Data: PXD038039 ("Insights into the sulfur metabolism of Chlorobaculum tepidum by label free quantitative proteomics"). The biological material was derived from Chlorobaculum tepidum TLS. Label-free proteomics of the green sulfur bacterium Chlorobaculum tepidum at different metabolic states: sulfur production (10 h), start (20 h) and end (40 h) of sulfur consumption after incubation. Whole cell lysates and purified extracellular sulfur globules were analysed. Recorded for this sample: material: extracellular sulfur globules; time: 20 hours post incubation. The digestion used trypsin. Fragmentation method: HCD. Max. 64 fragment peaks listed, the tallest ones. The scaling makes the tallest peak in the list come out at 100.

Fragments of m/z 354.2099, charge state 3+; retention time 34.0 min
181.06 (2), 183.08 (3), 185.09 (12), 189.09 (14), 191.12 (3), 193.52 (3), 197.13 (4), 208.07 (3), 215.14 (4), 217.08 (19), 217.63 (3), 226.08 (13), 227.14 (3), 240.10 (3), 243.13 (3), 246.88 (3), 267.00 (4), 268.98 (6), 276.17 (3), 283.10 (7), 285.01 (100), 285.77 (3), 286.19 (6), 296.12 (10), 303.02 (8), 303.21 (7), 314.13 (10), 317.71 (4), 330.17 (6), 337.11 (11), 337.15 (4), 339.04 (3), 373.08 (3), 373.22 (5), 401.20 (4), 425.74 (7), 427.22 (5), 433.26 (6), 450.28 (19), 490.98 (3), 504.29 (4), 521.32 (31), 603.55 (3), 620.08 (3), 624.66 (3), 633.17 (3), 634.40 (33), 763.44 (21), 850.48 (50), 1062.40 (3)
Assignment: IPSELAFKR
Match confidence: high
Lower-ranked matches: none close
Chemical formula: C49H81N13O13 | Calculated monoisotopic mass: 1059.6077 Da | Error: +0.2 ppm | Intensity explained: 57% | Bonds covered: 6 of 8 | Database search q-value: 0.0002 | Species: Chlorobaculum tepidum | Residues the ladder does not order: I1-P2, K8-R9
Peak labels: 185.09 (int(PS)), 189.09 (int(SE-28)), 215.14 (int(EL-28)), 217.08 (int(SE)), 243.13 (int(EL)), 276.17 (int(FK)), 286.19 (y2-17), 296.12 (int(PSE-18)), 303.21 (y2), 314.13 (int(PSE)), 317.71 (y5^2+), 330.17 (int(SEL)), 373.22 (y6-18^2+), 401.20 (int(SELA)), 425.74 (y7^2+), 427.22 (b4), 433.26 (y3-17), 450.28 (y3), 504.29 (y4-17), 521.32 (y4), 634.40 (y5), 763.44 (y6), 850.48 (y7)